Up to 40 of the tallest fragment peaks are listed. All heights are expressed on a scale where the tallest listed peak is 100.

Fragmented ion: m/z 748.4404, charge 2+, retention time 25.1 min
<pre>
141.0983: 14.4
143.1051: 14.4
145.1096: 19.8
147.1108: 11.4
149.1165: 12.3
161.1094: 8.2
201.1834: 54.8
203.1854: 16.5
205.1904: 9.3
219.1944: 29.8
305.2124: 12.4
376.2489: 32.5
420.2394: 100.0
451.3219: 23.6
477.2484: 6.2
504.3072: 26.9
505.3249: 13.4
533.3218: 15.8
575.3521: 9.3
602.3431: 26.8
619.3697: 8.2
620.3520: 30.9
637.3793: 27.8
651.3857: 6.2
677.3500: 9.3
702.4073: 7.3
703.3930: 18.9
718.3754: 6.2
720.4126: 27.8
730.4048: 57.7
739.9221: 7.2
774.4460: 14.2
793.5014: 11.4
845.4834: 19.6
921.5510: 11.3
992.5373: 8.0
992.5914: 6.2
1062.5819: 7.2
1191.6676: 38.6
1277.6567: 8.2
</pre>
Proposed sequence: (+304.21)-AQAQAAAEK(+304.21)
Reliability: almost certain
Not ruled out: none in contention
Modified residues: an iTRAQ 8-plex tag on the N-terminus and an iTRAQ 8-plex tag on K9; Elemental formula: C50[13C]14H110N18[15N]2O20; Share of listed intensity explained: 22%; Cleavages seen: 7 of 8; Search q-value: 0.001; From protein: Plectin (PLEC, Q15149); Species: Homo sapiens; Precursor neutral mass: 1494.866 Da; Order not shown by the fragments: A7-E8
Peak annotations: y1+ +K(+304.21) (451.3219); y3+ +AE (651.3857); b1+ +(+304.21)-A (376.2489); b2+ +Q (504.3072); b3+ +A (575.3521); b4+ +Q (703.3930); b5+ +A (774.4460); b6+ +A (845.4834); prec-NH3++ (739.9221); tag ion (305.2124)

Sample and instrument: Sample origin: Homo sapiens. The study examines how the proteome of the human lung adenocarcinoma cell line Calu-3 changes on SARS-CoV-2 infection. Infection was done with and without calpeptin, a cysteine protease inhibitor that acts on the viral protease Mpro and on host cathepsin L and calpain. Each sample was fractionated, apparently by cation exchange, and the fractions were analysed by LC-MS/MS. Conditions of this sample: strain: Calu-3; material: cells. The proteins had been digested by trypsin. Analysis was carried out on TripleTOF 5600.